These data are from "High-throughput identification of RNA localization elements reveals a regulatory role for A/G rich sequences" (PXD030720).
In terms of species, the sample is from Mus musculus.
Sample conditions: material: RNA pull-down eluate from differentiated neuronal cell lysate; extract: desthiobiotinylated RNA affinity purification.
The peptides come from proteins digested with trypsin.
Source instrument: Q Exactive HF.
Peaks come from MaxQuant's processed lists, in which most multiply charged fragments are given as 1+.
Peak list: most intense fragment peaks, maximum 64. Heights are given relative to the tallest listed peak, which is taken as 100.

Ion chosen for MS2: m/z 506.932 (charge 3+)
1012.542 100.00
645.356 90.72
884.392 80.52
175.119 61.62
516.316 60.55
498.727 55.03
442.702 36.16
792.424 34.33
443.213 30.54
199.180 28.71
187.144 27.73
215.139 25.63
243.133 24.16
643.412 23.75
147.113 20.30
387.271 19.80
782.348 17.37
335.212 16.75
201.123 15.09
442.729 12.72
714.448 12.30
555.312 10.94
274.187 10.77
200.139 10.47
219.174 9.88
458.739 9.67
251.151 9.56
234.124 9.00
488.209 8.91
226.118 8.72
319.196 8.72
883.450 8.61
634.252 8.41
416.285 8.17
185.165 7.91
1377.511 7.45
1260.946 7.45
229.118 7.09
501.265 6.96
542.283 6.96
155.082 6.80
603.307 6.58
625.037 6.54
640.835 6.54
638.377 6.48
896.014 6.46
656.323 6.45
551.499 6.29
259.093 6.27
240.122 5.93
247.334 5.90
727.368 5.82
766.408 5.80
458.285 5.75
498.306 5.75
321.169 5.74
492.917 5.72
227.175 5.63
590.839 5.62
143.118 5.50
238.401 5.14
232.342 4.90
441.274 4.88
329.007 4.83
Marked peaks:
| m/z | ion |
|---|---|
| 175.119 | y1 +R |
| 274.187 | y2 +V |
| 387.271 | y3 +L |
| 516.316 | y4 +E |
| 645.356 | y5 +E |
| 792.424 | y6 +F |
| 243.133 | b2 +IE |
| 443.213 | b4 +EA |
| 542.283 | b5 +V |
| 656.323 | b6 +N |
| 727.368 | b7 +A |
| 498.306 | y4-H2O |
| 215.139 | a2 |
Possible identities: {"IEEAVNAFEELVR": "99%"}
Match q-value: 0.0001
Observed mass: 1517.774 Da
Residues the ladder does not order: I1-E2, E3-A4